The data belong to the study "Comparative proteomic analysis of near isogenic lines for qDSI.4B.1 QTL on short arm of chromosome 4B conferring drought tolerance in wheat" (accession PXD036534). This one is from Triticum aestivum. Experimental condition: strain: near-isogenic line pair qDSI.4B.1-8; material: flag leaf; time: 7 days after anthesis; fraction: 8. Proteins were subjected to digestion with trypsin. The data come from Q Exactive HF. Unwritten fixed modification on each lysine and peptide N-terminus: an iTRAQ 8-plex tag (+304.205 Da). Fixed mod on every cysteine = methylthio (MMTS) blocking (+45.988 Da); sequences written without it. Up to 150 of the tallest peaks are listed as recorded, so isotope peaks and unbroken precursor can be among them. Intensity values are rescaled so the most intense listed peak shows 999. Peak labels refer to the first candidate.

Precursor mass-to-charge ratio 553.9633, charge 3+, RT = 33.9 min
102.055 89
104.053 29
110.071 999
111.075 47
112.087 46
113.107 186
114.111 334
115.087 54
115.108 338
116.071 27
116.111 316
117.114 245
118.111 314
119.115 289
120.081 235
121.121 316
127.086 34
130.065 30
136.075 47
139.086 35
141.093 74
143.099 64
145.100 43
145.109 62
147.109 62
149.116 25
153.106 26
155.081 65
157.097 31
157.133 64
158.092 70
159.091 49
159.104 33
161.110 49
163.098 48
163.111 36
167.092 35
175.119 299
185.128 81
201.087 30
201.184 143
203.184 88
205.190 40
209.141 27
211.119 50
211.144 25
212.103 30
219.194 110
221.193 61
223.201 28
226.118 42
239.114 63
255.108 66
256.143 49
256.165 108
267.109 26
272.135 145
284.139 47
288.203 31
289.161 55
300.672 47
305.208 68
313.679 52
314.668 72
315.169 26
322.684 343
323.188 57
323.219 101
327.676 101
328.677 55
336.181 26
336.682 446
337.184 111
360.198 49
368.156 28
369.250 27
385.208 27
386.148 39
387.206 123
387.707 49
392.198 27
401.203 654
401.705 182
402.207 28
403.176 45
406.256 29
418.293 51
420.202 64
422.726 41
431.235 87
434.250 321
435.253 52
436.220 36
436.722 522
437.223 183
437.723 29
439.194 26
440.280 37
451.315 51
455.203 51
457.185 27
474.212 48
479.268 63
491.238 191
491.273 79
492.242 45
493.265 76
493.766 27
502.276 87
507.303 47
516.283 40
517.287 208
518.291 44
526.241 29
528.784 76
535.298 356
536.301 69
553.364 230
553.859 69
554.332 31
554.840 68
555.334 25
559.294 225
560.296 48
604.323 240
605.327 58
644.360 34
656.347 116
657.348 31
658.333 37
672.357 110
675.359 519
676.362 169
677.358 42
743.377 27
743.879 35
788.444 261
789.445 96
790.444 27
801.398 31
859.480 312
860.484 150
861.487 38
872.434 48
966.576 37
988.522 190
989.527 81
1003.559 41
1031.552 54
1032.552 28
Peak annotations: 102.055 (E immonium) | 104.053 (M immonium) | 110.071 (H immonium) | 111.075 (H immonium isotope) | 112.087 (R-NH3 immonium) | 113.107 (tag reporter) | 114.111 (tag reporter) | 115.108 (tag reporter) | 116.111 (tag reporter) | 117.114 (tag reporter) | 118.111 (tag reporter) | 119.115 (tag reporter) | 121.121 (tag reporter) | 157.133 (int. AI-CO) | 158.092 (y(1)-NH3+) | 175.119 (y(1)+) | 185.128 (int. AI) | 201.087 (int. EA) | 211.119 (int. TH-CO) | 239.114 (int. TH) | 256.165 (int. AIA) | 267.109 (int. HE) | 272.135 (y(2)-NH3+) | 289.161 (y(2)+) | 327.676 (b(3)-H2O++) | 336.682 (b(3)++) | 337.184 (b(3)++ isotope) | 368.156 (int. THE) | 369.250 (int. AIAI) | 385.208 (int. EAIA) | 387.206 (int. AIAM) | 392.198 (b(4)-H2O++) | 401.203 (b(4)++) | 401.705 (b(4)++ isotope) | 402.207 (b(4)++ 2nd isotope) | 403.176 (y(3)-NH3+) | 406.256 (a(1)+) | 420.202 (y(3)+) | 434.250 (b(1)+) | 435.253 (b(1)+ isotope) | 436.722 (b(5)++) | 437.223 (b(5)++ isotope) | 437.723 (b(5)++ 2nd isotope) | 439.194 (int. THEA) | 474.212 (y(4)-NH3+) | 491.238 (y(4)+) | 492.242 (y(4)+ isotope) | 493.265 (b(6)++) | 493.766 (b(6)++ isotope) | 507.303 (a(2)+) | 517.287 (b(2)-H2O+) | 518.291 (b(2)-H2O+ isotope) | 528.784 (b(7)++) | 535.298 (b(2)+) | 536.301 (b(2)+ isotope) | 604.323 (y(5)+) | 605.327 (y(5)+ isotope) | 644.360 (a(3)+) | 658.333 (y(6)-NH3+) | 672.357 (b(3)+) | 675.359 (y(6)+) | 676.362 (y(6)+ isotope) | 788.444 (y(7)+) | 789.445 (y(7)+ isotope) | 790.444 (y(7)+ 2nd isotope) | 801.398 (b(4)+) | 859.480 (y(8)+) | 860.484 (y(8)+ isotope) | 861.487 (y(8)+ 2nd isotope) | 872.434 (b(5)+) | 988.522 (y(9)+) | 989.527 (y(9)+ isotope)
Sequences that fit:
1. ETHEAIAIAMNR (confidence 99%)
Chemical formula: C63[13C]7H118N21[15N]O22S; Calculated monoisotopic mass: 1658.8717 Da; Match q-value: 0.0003; Observed mass: 1658.868 Da; Order not shown by the fragments: none